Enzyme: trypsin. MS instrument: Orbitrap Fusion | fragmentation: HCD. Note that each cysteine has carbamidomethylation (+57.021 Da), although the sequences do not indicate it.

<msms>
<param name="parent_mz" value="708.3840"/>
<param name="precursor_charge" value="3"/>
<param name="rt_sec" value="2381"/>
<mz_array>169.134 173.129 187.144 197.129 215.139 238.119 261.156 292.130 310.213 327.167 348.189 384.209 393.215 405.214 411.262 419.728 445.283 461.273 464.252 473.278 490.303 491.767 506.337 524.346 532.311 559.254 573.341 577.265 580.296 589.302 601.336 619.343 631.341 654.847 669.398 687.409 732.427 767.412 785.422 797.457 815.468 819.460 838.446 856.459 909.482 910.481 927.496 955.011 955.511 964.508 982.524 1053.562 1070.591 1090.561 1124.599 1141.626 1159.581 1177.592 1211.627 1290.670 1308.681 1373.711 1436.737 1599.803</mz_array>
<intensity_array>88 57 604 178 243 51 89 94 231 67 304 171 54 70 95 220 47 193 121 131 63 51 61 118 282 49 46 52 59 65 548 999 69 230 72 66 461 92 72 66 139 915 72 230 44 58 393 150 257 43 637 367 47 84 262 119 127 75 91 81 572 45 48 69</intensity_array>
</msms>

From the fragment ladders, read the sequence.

Converting the precursor at m/z 708.3840 (3+) to neutral mass gives 2122.130 Da.

Beginning at water plus a proton (19.018), read the y ions from the C-terminus:
y2 261.156: +242.138 = maybe E + L/I, or K + N; order not shown
y3 348.189: +87.033 = S
y4 461.273: +113.084 = L/I
y5 532.311: +71.038 = A
y6 619.343: +87.032 = S
y7 732.427: +113.084 = L/I
y8 819.460: +87.033 = S
y9 982.524: +163.064 = Y
y10 1053.562: +71.038 = A
y11 1124.599: +71.037 = A
y12 1211.627: +87.028 = S
y13 1308.681: +97.054 = P
y14 1436.737: +128.056 = Q
y15 1599.803: +163.066 = Y
What remains between the final y ion and the whole peptide (MH+)? 523.33 = an unassigned stretch

The b series is read from the N-terminus and starts from a proton (1.007):
b2 215.139: +214.132 = maybe L/I + T; order not shown
b4 411.262: +196.123 = maybe P + V; order not shown
b5 524.346: +113.084 = L/I
b6 687.409: +163.063 = Y
b7 815.468: +128.059 = Q
b(n) 1070.591: +255.123 = an unassigned stretch
b(n) 1141.626: +71.035 = A

That gives <214.132><196.123>LYQPSAAYSLSALS<242.138>; these steps do not settle the rest. Leu and Ile weigh the same, so both are written L.

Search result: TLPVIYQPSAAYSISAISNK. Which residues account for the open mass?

214.132 = TL (calculated 214.132)
196.123 = PV (calculated 196.121)
242.138 = NK (calculated 242.138)
Its calculated mass is 2122.131 Da, and the precursor gives 2122.130.

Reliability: 99%
Peak assignments: 187.144 (a2+); 197.129 (b2-H2O+); 215.139 (b2+); 261.156 (y2+); 292.130 (internal YQ); 310.213 (internal LPV); 327.167 (internal PSAA); 348.189 (y3+); 405.214 (internal IYQ); 411.262 (b4+); 461.273 (y4+); 473.278 (internal PVIY); 491.767 (y9++); 506.337 (b5-H2O+); 524.346 (b5+); 532.311 (y5+); 577.265 (internal PSAAYS); 601.336 (y6-H2O+); 619.343 (y6+); 654.847 (y13++); 669.398 (b6-H2O+); 687.409 (b6+); 732.427 (y7+); 797.457 (b7-H2O+); 815.468 (b7+); 819.460 (y8+); 955.011 (y18++); 955.511 (y18++ 13C); 964.508 (y9-H2O+); 982.524 (y9+); 1053.562 (y10+); 1070.591 (b10+); 1124.599 (y11+); 1141.626 (b11+); 1211.627 (y12+); 1290.670 (y13-H2O+); 1308.681 (y13+); 1373.711 (b13-H2O+); 1436.737 (y14+); 1599.803 (y15+)